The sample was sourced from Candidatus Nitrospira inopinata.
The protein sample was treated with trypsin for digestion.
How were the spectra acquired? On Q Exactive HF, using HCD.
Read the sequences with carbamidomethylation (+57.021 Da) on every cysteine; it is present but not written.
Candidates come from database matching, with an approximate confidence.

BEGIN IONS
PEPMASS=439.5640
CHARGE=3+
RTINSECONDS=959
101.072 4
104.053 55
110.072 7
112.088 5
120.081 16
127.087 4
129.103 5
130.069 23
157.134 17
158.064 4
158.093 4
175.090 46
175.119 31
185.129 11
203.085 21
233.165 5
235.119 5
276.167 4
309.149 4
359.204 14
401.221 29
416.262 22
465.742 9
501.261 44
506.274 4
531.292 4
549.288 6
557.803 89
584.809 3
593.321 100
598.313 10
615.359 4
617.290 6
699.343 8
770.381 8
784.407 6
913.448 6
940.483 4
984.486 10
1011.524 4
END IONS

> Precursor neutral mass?
1315.670 Da, calculated as (m/z − 1.00728) × 3.

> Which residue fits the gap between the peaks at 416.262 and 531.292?
The interval measures 115.030 and matches aspartate (D), residue mass 115.027.

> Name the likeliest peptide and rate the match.
MALAENRDLQR
ID confidence: 99%

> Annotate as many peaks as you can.
y1 = 175.119 | y3 = 416.262 | y4 = 531.292 | y6^2 = 401.221 | y7^2 = 465.742 | y8^2 = 501.261 | y9^2 = 557.803 | y10^2 = 593.321 | b2 = 203.085 | y1-NH3 = 158.093 | y6-NH3 = 784.407 | y7-NH3 = 913.448 | y8-NH3 = 984.486 | y9-NH3^2 = 549.288 | y10-NH3^2 = 584.809 | a2 = 175.090 | int AL-CO = 157.134 | int AL = 185.129 | immonium Q = 101.072 | immonium M = 104.053 | immonium R-NH3 = 112.088